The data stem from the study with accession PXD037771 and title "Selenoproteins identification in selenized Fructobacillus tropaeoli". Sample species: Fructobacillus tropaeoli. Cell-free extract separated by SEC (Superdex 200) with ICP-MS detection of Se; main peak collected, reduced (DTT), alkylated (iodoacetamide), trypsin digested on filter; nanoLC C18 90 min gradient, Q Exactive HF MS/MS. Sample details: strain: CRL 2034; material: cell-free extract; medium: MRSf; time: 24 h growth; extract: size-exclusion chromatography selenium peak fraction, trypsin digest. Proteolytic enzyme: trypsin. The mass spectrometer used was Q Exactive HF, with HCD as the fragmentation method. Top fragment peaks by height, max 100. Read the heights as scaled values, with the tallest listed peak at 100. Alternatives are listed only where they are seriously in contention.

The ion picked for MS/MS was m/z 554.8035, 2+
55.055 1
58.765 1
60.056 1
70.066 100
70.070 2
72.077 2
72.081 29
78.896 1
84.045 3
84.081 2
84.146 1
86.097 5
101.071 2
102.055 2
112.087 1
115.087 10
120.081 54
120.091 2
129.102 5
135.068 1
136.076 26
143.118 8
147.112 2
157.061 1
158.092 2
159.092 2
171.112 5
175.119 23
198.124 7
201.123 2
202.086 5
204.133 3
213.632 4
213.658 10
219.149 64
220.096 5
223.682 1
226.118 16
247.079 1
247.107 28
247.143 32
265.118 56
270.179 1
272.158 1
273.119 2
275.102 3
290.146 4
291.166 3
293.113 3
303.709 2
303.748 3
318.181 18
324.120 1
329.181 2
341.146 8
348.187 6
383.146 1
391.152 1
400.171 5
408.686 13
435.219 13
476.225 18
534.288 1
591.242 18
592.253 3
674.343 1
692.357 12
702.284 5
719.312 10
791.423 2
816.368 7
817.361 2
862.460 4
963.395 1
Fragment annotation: 147.11: y1 +K, 204.13: y2 +G, 291.17: y3 +S, 348.19: y4 +G, 435.22: y5 +S, 534.29: y6 +V, 692.36: y8 +TG, 791.42: y9 +V, 862.46: y10 +A, 247.14: b2 +FV, 318.18: b3 +A, 129.10: y1-H2O, 674.34: y8-H2O, 219.15: a2, 270.18: int VAV, 272.16: int AVT, 329.18: int AVTG, 72.08: immonium V, 84.08: immonium K-NH3, 120.08: immonium F
Peptide: FVAVTGVSGSGK
How sure: 0.99
Alternative assignments: none in contention
Mods: none | Chemical formula: C49H81N13O16 | Precursor error: +0.0 ppm | Matched intensity: 36% | Cleavages seen: 9 of 11 | From protein: UvrABC system protein A (uvrA, A0ABN9YX64) | Position in protein: 642-653 | Species: Fructobacillus tropaeoli | Order taken from the database: F1-V2, T5-G6